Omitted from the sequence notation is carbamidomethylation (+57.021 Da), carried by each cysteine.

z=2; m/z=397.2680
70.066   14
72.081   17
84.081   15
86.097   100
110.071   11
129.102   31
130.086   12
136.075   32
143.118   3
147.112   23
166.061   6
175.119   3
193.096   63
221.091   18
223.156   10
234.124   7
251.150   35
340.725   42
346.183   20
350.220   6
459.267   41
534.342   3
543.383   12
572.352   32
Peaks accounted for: 147.112 [y_1] | 543.383 [y_5] | 340.725 [y_6++] | 251.150 [b_2] | 350.220 [b_3] | 534.342 [b_5] | 129.102 [y_1-H2O] | 130.086 [y_1-NH3] | 223.156 [a_2] | 72.081 [Imm-V] | 84.081 [Imm-K-NH3] | 86.097 [Imm-L/I] | 110.071 [Imm-H]
Hits: {"LHVIALK": "98%"}
Mods: none; Formula: C38H68N10O8; Calculated mass: 792.5222 Da; Share of listed intensity explained: 57%; Backbone bonds with an ion: 5 of 6; From protein: Alginate biosynthesis transcriptional regulatory protein AlgB (PP_4696, Q88DX2); Species: Pseudomonas putida

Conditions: Source organism: Pseudomonas putida KT2440. Conditions of this sample: strain: PaW85 (KT2440 isogenic); material: whole cells; genotype: rluA deletion; medium: M9 glucose + casamino acids; time: mid-log phase. The proteins were cleaved with trypsin. The data come from LTQ Orbitrap XL.